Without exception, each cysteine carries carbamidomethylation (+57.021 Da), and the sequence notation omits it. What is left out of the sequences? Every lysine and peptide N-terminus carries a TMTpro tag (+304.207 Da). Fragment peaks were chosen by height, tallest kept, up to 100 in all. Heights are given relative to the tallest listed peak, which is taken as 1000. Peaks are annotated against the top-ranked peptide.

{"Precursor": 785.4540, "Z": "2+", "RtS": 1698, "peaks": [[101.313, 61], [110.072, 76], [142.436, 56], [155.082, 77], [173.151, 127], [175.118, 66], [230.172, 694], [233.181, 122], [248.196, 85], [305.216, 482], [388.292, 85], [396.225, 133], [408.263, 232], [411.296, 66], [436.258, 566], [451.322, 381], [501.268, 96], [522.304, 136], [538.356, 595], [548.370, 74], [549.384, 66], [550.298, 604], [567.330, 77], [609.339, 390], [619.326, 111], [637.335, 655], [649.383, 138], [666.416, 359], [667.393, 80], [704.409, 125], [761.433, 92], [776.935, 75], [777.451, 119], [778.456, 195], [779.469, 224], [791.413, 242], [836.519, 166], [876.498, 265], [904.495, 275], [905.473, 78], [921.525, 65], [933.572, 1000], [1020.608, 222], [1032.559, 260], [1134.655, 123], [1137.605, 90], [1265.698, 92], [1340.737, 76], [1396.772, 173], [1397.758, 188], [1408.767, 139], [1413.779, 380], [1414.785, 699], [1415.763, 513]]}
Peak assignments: {"451.322": "y1+", "538.356": "y2+", "666.416": "y3+", "836.519": "y5+", "933.572": "y6+", "1020.608": "y7+", "1134.655": "y8+", "436.258": "b1+", "550.298": "b2+", "637.335": "b3+", "791.413": "b5+", "904.495": "b6+", "1032.559": "b7+", "649.383": "y3-NH3+", "619.326": "b3-H2O+", "408.263": "a1+", "522.304": "a2+", "609.339": "a3+", "876.498": "a6+", "776.935": "p-NH3++", "155.082": "internal PG", "396.225": "internal PGLQ", "305.216": "cleaved tag"}
First choice: MNSPGLQSK (0.99)
Modifications: only the fixed ones
Calculated mass: 1568.8842 Da
Bonds covered: 8 of 8
Taxon: Mus musculus

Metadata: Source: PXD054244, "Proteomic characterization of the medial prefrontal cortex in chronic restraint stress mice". The sample was obtained from Mus musculus. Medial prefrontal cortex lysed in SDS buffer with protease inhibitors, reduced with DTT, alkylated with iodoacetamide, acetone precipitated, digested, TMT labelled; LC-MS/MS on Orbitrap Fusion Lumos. Experimental condition: material: medial prefrontal cortex. Proteolysis was carried out with trypsin. Instrument | Orbitrap Fusion Lumos.